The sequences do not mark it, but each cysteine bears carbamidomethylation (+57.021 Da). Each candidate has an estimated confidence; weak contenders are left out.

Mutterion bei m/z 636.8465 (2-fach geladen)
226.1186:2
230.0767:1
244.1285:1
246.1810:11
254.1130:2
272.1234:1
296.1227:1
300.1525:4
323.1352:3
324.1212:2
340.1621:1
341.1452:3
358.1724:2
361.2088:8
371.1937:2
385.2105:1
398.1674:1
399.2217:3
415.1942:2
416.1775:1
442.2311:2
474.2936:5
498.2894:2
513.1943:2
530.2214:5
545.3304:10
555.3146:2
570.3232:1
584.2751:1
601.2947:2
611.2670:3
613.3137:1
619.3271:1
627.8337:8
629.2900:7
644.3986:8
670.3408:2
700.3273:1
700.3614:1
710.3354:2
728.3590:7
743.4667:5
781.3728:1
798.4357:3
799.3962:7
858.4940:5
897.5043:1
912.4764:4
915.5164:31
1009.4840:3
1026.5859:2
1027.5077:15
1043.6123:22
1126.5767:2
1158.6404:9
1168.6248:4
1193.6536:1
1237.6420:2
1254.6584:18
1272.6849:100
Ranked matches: {"NDKGDVVALDVK": "confident"}
Modifications: none; Elemental formula: C54H93N15O20; Theoretical neutral mass: 1271.6721 Da; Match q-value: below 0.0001; From protein: Co-chaperonin GroES (groES, B8H164); Residues: 49-60; Observed mass: 1271.678 Da; Order taken from the database: none
Annotated peaks: 230.0767 = b2 | 244.1285 = DK internal | 246.1810 = y2 | 272.1234 = GDV internal | 340.1621 = b3-H2O | 341.1452 = b3-NH3 | 358.1724 = b3 | 361.2088 = y3 | 371.1937 = GDVV internal | 385.2105 = DVVA internal | 398.1674 = b4-NH3 | 399.2217 = VALD internal | 415.1942 = b4 | 416.1775 = DKGD internal | 474.2936 = y4 | 513.1943 = b5-NH3 | 530.2214 = b5 | 545.3304 = y5 | 601.2947 = a6 | 627.8337 = prec-H2O^2 | 629.2900 = b6 | 644.3986 = y6 | 700.3614 = a7 | 728.3590 = b7 | 743.4667 = y7 | 799.3962 = b8 | 858.4940 = y8 | 897.5043 = y9-H2O | 912.4764 = b9 | 915.5164 = y9 | 1026.5859 = y10-NH3 | 1027.5077 = b10 | 1043.6123 = y10 | 1126.5767 = b11 | 1158.6404 = y11 | 1272.6849 = prec

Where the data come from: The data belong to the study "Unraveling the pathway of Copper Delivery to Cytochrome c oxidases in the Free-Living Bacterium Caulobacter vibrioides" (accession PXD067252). Species of origin: Caulobacter vibrioides NA1000. Protease used: trypsin. Mass spectrometer: timsTOF Pro.